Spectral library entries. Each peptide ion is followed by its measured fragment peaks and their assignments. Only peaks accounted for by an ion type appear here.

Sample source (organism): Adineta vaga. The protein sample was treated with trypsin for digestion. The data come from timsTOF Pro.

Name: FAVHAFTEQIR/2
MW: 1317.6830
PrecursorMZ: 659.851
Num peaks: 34
209.105 3 int(HA)
219.110 4 b2
237.135 3 int(VH)
288.204 3 y2
300.171 2 b3-H2O
308.174 4 int(AVH)
318.179 3 b3
359.158 2 int(TEQ)
379.211 4 int(AVHA)
416.264 7 y3
455.241 23 b4
492.258 5 y8-H2O^2
498.284 10 a5
501.264 72 y8^2
526.279 22 b5
545.305 9 y4
550.797 23 y9^2
586.317 15 y10^2
645.352 3 a6
646.354 27 y5
650.850 4 precursor-H2O^2
673.351 7 b6
756.382 3 b7-H2O
774.392 5 b7
776.401 3 y6-NH3
793.421 69 y6
846.450 4 y7-H2O
847.433 5 y7-NH3
864.460 100 y7
903.436 3 b8
1001.514 39 y8
1013.485 1 b9-H2O
1031.490 4 b9
1100.585 8 y9
Estimated confidence: very high

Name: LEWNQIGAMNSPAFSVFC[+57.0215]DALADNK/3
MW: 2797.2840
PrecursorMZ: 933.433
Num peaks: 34
261.158 7 y2
376.184 8 y3
447.223 26 y4
527.237 11 y9^2
543.259 14 b4
560.302 17 y5
576.765 6 y10^2
620.288 10 y11^2
631.343 15 y6
654.289 6 b5-NH3
671.317 29 b5
693.825 15 y12^2
746.372 15 y7
756.407 9 a6
767.378 16 b6-NH3
777.868 39 y14^2
784.400 40 b6
824.384 12 b7-NH3
841.420 15 b7
878.399 7 y16^2
895.433 15 b8-NH3
906.401 38 y8
912.456 15 b8
943.923 11 y17^2
1007.955 11 y19^2
1008.449 24 y19^2+i
1043.499 14 b9
1053.468 100 y9
1064.499 14 y20^2
1152.537 17 y10
1157.530 10 b10
1239.561 18 y11
1244.581 10 b11
1245.587 12 b11+i
Estimated confidence: very high